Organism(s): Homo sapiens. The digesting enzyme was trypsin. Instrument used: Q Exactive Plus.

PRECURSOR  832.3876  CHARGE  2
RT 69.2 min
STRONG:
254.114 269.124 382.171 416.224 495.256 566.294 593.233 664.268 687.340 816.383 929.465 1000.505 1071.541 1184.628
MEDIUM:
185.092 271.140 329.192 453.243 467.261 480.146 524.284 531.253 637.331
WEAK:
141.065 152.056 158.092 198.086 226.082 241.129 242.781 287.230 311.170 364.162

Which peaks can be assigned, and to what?
- 329.19: y3 +GPR
- 416.22: y4 +S
- 531.25: y5 +D
- 687.34: y7 +GV
- 816.38: y8 +E
- 929.47: y9 +L
- 1000.51: y10 +A
- 1071.54: y11 +A
- 1184.63: y12 +L
- 185.09: b2 +(+42.01)-AA
- 480.15: b4 +S(+79.97)Q
- 593.23: b5 +L
- 664.27: b6 +A
- 158.09: y1-NH3
- 254.11: b3-H3PO4
- 382.17: b4-H3PO4
- 495.26: b5-H3PO4
- 566.29: b6-H3PO4
- 637.33: b7-H3PO4

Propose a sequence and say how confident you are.
(+42.01)-AAS(+79.97)QLAALEGVDSGPR
Chance of being right: 0.99

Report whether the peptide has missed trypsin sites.
There are none.